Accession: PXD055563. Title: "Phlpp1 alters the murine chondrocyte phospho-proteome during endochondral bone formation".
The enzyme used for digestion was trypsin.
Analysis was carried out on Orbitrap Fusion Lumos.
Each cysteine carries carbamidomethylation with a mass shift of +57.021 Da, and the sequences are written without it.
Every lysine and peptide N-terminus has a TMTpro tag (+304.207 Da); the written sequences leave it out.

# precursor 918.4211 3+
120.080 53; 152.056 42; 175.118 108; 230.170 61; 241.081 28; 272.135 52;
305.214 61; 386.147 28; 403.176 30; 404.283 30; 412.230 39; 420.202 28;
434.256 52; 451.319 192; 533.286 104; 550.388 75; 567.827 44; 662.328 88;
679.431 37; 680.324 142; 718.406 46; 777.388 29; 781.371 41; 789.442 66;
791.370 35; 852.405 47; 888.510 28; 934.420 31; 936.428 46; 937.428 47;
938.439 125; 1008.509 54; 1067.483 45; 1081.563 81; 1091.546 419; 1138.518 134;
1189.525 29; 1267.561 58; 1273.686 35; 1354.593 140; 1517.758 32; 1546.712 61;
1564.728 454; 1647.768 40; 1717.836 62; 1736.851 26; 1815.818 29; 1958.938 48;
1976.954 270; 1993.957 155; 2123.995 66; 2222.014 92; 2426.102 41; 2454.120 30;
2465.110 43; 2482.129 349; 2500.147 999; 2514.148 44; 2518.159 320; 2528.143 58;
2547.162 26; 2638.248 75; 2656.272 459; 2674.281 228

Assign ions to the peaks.
1564.728 (y13), 1091.546 (b7-H3PO4), 1993.957 (b15-H3PO4), 680.324 (b3), 1354.593 (y11), 1138.518 (y9), 938.439 (y7), 175.118 (y1), 533.286 (y4), 2222.014 (y19-H3PO4), 662.328 (y5), 1717.836 (b13-H3PO4), 1546.712 (y13-H2O), 305.214 (tag ion), 1267.561 (y10), 1008.509 (b6), 120.080 (imm F), 434.256 (b1), 272.135 (y2-NH3), 852.405 (b5), 1067.483 (y8), 2465.110 (b18), 781.371 (b4), 1647.768 (y14-H3PO4), 791.370 (y6), 1517.758 (b11-H3PO4), 403.176 (y3-NH3), 1189.525 (b7), 1815.818 (b13), 420.202 (y3)

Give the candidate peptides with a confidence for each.
EMDTART(+79.97)PLSEAEFEEIMNR
Match confidence: 0.99
Competing matches: nothing close

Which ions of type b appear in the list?
b1, b3, b4, b5, b6, b7, b13 and b18.

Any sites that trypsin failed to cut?
Total missed: 1 (after R6).

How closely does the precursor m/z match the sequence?
By calculation the m/z is 918.4209, which means an error of +0.2 ppm.